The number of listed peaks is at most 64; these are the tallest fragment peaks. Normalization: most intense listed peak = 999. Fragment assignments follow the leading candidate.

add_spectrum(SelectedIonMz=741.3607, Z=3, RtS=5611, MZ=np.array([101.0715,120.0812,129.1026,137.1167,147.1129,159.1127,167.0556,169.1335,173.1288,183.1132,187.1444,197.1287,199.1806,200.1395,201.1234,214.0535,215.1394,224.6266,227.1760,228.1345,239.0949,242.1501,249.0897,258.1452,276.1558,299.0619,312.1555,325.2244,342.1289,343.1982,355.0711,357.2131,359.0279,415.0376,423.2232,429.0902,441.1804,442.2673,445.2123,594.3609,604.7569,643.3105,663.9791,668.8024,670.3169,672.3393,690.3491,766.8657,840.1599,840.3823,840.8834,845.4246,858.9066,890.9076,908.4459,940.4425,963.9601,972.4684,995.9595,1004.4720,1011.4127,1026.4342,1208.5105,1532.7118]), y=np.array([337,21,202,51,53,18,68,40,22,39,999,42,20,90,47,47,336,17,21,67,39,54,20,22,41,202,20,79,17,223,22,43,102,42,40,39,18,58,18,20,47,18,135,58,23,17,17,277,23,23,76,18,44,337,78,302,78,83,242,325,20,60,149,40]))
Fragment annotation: 147.1129 = y1, 276.1558 = y2, 423.2232 = y3, 1208.5105 = y10, 604.7569 = y10++, 668.8024 = y11++, 1532.7118 = y13, 766.8657 = y13++, 840.3823 = y14++, 890.9076 = y15++, 940.4425 = y16++, 1004.4720 = y17++, 215.1394 = b2, 343.1982 = b3, 442.2673 = b4, 690.3491 = b6, 129.1026 = y1-H2O, 258.1452 = y2-H2O, 858.9066 = y15-CH4SO++, 908.4459 = y16-CH4SO++, 972.4684 = y17-CH4SO++, 995.9595 = y17-NH3++, 197.1287 = b2-H2O, 672.3393 = b6-H2O, 187.1444 = a2, 173.1288 = int. VT-CO, 183.1132 = int. VT-H2O, 200.1395 = int. QV-CO, 201.1234 = int. VT, 228.1345 = int. QV, 242.1501 = int. LQ, 249.0897 = int. TM(ox), 325.2244 = int. PVK, 445.2123 = int. VTM(ox)P, 101.0715 = Q immonium, 120.0812 = F immonium
Hits: {"TLQVTM(ox)PVKPTNDNDEFEK": "99%"}
PTMs: oxidation on M6
Precursor neutral mass: 2221.060 Da
Residues whose order the peaks leave open: T1-L2, P7-V8, P10-E16

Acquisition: The analysed material came from Homo sapiens. The sample: material: cells; strain: 143B.TK- and its rho0 derivative (mixed); method: SILAC labelling, Q Exactive; silac mix: rho0 cells versus parental 143B.TK- cells. Proteolytic enzyme: trypsin. For these spectra the fragmentation method was HCD.